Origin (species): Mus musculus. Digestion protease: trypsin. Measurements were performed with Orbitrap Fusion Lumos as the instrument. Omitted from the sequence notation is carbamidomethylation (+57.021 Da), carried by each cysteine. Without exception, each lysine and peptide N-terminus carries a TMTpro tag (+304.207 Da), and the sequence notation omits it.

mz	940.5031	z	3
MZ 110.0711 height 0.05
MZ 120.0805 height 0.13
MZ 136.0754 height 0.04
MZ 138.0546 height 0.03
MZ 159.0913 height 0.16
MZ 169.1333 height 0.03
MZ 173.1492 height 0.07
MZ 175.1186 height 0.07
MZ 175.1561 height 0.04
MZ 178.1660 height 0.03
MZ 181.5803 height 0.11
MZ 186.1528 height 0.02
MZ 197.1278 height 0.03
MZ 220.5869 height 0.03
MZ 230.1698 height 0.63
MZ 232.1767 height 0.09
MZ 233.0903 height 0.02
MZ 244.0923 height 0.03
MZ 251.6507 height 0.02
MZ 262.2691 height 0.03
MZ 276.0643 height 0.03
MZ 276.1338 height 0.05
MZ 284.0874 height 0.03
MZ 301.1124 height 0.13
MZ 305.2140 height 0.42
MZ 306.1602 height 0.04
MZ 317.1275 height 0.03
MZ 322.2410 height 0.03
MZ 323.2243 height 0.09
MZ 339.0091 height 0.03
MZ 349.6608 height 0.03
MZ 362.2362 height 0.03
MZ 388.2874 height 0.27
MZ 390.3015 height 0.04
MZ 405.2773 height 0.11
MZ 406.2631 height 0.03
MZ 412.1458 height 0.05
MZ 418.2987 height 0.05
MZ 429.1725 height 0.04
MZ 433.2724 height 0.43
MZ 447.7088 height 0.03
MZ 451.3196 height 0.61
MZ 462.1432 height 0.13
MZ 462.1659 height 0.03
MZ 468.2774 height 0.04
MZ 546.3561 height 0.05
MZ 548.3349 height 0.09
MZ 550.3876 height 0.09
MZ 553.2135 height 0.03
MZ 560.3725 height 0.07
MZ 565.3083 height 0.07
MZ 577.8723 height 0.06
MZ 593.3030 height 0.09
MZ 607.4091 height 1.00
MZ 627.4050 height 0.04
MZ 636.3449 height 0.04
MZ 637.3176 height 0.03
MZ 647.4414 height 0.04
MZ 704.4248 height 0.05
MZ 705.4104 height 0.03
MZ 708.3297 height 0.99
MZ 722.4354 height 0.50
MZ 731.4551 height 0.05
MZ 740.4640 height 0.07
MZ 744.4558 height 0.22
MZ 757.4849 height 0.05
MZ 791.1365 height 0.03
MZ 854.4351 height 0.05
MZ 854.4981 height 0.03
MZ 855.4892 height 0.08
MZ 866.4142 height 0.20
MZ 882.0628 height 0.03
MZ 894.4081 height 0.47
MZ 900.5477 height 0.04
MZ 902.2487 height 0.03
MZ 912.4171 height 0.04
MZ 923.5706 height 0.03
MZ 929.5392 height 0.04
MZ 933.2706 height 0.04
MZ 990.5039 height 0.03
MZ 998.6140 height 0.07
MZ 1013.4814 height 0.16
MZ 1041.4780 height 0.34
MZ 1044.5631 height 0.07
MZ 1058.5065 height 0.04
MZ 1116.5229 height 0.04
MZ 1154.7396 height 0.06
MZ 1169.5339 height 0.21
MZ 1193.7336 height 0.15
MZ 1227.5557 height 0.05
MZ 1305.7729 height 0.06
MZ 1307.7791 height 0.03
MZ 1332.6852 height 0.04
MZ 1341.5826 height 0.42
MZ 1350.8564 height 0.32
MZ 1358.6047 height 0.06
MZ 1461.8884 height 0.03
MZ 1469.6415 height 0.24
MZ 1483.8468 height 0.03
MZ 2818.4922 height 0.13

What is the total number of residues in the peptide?
Residue count: 16.

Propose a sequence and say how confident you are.
QCDWFQGDQPVKN(deam)GVK [very high, 99%]

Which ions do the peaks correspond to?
[(451.3196, "y1"), (550.3876, "y2"), (607.4091, "y3"), (722.4354, "y4"), (1154.7396, "y5"), (577.8723, "y5^2+"), (627.4050, "y6^2+"), (1350.8564, "y7"), (433.2724, "b1"), (593.3030, "b2"), (708.3297, "b3"), (894.4081, "b4"), (1041.4780, "b5"), (1169.5339, "b6"), (1341.5826, "b8"), (1469.6415, "b9"), (704.4248, "y4-H2O"), (705.4104, "y4-NH3"), (1461.8884, "y8-NH3"), (731.4551, "y8-NH3^2+"), (405.2773, "a1"), (565.3083, "a2"), (866.4142, "a4"), (1013.4814, "a5"), (169.1333, "internal PV-CO"), (197.1278, "internal PV"), (244.0923, "internal DQ"), (276.0643, "internal CD"), (276.1338, "internal FQ"), (301.1124, "internal QGD"), (429.1725, "internal QGDQ"), (462.1432, "internal CDW"), (548.3349, "internal KN(deam)"), (744.4558, "internal PVKN(deam)"), (757.4849, "internal QPVK"), (900.5477, "internal PVKN(deam)GV"), (120.0805, "imm. F"), (159.0913, "imm. W"), (305.2140, "tag ion")]

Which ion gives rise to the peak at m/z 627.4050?
m/z: 627.4050 | Ion: y6^2+ | Description: the last 6 residues (VKNGVK), charge 2+

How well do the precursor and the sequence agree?
Taking 940.5037 as the calculated m/z, the error equals -0.7 ppm.